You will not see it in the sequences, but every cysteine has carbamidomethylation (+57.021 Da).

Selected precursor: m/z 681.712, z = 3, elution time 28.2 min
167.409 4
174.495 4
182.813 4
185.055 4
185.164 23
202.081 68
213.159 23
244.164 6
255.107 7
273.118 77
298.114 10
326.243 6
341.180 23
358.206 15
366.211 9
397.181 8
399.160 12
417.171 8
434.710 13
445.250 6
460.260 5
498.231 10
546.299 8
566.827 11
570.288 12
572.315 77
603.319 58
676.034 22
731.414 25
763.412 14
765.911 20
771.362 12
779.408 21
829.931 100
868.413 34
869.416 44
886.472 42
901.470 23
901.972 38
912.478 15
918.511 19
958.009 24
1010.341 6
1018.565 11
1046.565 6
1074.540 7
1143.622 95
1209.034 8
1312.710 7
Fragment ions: y5 (445.250), y6 (546.299), y7 (603.319), y8 (731.414), y8++ (366.211), y11 (1018.565), y16++ (765.911), y19++ (901.470), y20++ (958.009), b9 (912.478), b13 (1312.710), parent-NH3+++ (676.034), y19++ iso1 (901.972)
Best hit: KLAAENGIDLSTVKGTGVGGR
Est. probability: 0.90
PTMs: none | Formula: C86H151N27O30 | Calculated mass: 2042.1120 Da | Intensity explained: 24% | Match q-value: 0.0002 | From protein: Dihydrolipoamide acetyltransferase component of pyruvate dehydrogenase complex (sucB, I7GD73) | Taxon: Mycolicibacterium smegmatis | Measured neutral mass: 2042.114 Da
Likely interfering peptide: IVLMSDGKETVPSNPDNPK [z=3] - b2 (213.159), y2 (244.164), b3 (326.243), y3 (358.206), y5 (570.288), y7 (771.362), y8 (868.413), b10 (1074.540)

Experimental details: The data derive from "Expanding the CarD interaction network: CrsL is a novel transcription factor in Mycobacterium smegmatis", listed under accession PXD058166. The sample under study is from Mycolicibacterium smegmatis. Recorded for this sample: material: cells; genotype: wild type (untagged); time: stationary phase (24 h); medium: Middlebrook 7H9 with 0.2% glycerol and 0.05% Tween 80; extract: anti-FLAG immunoprecipitation eluate. Protein cleavage by trypsin. Spectra from Orbitrap Fusion Lumos, fragmentation method HCD.